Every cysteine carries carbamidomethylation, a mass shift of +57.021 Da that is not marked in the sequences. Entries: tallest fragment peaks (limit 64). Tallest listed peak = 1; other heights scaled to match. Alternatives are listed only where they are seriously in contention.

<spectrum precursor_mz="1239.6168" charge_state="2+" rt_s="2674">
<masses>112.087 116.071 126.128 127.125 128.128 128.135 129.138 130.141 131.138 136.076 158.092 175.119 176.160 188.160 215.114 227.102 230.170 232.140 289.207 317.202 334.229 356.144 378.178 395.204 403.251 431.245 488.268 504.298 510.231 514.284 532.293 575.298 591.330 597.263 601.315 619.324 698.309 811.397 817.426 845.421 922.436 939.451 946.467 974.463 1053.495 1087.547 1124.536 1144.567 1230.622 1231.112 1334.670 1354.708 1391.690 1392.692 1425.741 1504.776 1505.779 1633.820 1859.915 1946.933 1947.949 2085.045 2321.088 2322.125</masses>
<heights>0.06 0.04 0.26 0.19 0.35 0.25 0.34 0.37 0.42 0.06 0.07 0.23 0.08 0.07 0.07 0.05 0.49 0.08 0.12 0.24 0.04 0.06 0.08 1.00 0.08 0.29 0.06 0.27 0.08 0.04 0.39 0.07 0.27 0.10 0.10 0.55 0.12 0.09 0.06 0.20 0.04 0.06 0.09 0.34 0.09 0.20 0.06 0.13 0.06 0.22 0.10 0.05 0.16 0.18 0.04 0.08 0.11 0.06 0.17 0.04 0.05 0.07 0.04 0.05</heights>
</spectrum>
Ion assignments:
- 395.204: y3+
- 175.119: y1+
- 1392.692: y13+ M+1
- 1859.915: y17+
- 1391.690: y13+
- 698.309: y6+
- 1505.779: y14+ M+1
- 1334.670: y12+
- 597.263: y5+
- 1053.495: y9+
- 811.397: y7+
- 510.231: y4+
- 1504.776: y14+
- 232.140: y2+
- 378.178: y3-NH3+
- 158.092: y1-NH3+
- 215.114: y2-NH3+
- 1124.536: y10+
- 1633.820: y15+
- 136.076: imm(Y)
- 356.144: int(PEE)
- 112.087: imm(R-NH3)
- 939.451: y8+
- 1947.949: y18+ M+1
- 227.102: int(PE)
- 922.436: y8-NH3+
- 1946.933: y18+
Peptide call: TKSNTSPEELGPLANQLTSDYGR
Estimated probability: 90%
Formula: C104H168N30O40; Intensity explained: 33%; Protein match: Talin-1 (TLN1, Q9Y490); Species: Homo sapiens; Precursor neutral mass: 2477.219 Da; Order not shown by the fragments: T1-T5, P7-E8, P12-L13

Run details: The biological material was derived from Homo sapiens. The sample: strain: U1810; material: lung cancer cell line cells; time: 32 h after transfection; method: TMT-10plex, HiRIEF, Q Exactive. Note that fragmentation was by HCD.